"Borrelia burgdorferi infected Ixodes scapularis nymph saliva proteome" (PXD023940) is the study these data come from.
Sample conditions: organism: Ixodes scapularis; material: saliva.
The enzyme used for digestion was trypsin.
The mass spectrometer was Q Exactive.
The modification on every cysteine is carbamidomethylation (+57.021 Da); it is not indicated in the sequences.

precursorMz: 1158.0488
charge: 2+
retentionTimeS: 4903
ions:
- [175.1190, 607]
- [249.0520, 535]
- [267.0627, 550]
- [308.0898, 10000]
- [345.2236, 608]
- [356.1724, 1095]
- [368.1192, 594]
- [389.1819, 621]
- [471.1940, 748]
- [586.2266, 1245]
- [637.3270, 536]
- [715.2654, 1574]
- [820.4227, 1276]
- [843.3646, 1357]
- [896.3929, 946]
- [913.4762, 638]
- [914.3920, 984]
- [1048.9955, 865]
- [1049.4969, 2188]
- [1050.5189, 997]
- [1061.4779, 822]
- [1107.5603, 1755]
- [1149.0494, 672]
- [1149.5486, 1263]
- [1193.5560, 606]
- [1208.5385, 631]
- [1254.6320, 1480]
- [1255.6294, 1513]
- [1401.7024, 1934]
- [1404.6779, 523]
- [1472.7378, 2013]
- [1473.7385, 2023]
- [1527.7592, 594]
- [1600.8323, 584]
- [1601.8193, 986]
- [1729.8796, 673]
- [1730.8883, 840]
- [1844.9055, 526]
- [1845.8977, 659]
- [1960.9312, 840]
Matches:
1) AFHDDEKAFFGHYLYEVAR (confidence 0.99)
Calculated monoisotopic mass: 2314.0807 Da; Error: +1.0 ppm; Explained intensity: 62%; Bonds covered: 14 of 18; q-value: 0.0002; From protein: Albumin (ALB, P49065); Species: Oryctolagus cuniculus; Observed mass: 2314.083 Da; Stretches of unproven order: A1-F2, Y13-L14, Y15-E16, V17-A18
Peak assignments:
175.12: y1
345.22: y3
356.17: b3
368.12: HDD internal
471.19: b4
586.23: b5
637.33: y5
715.27: b6
843.36: b7
896.39: b8-H2O
913.48: y7
914.39: b8
1049.00: y17++
1050.52: y8
1061.48: b9
1107.56: y9
1149.05: precursor-H2O++
1149.55: precursor-NH3++
1208.54: b10
1254.63: y10
1255.63: y10 M+1
1401.70: y11
1472.74: y12
1473.74: y12 M+1
1600.83: y13
1729.88: y14
1730.89: y14 M+1
1844.91: y15
1845.90: y15 M+1